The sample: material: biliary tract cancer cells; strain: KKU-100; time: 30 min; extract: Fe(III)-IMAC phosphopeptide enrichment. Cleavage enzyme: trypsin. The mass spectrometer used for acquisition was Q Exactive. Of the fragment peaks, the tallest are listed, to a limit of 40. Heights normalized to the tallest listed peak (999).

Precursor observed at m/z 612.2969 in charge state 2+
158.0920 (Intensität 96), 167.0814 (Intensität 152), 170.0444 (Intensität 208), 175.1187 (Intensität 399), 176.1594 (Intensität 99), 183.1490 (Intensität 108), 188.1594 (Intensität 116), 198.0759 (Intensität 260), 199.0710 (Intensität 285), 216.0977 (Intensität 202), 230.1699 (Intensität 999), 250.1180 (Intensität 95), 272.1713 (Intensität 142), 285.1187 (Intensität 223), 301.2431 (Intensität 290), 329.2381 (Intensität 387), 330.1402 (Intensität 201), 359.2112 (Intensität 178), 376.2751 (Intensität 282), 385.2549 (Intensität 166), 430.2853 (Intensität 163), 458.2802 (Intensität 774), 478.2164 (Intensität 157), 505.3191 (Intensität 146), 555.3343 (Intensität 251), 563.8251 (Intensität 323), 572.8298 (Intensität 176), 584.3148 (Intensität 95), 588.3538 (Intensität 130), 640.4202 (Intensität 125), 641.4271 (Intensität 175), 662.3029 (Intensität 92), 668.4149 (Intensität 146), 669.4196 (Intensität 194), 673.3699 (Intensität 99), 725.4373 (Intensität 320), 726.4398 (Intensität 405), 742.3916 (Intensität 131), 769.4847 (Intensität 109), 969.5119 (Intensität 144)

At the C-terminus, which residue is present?
It is glutamine (Q).

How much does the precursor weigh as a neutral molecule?
The expression (m/z − 1.00728) × 2 evaluates to 1222.579 Da.

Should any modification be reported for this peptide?
Yes, this peptide carries a TMT 6/10/11-plex tag on the N-terminus and phosphorylation on S8.

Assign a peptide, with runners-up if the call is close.
* [+229.1629]-VEPLGANS[+79.9663]Q [0.99]

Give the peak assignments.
{"216.0977": "y2-98", "230.1699": "intact tag", "301.2431": "a1", "329.2381": "b1", "330.1402": "y3-98", "430.2853": "a2", "458.2802": "b2", "555.3343": "b3", "640.4202": "a4", "668.4149": "b4", "725.4373": "b5"}

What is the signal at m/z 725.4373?
You are looking at b5 at m/z 725.4373, which corresponds to the first 5 residues (VEPLG), charge 1+.

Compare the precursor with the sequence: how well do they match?
The expected m/z is 612.2972, making the error -0.4 ppm.

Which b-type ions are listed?
b1, b2, b3, b4 and b5.

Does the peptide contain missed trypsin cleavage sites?
Zero missed sites.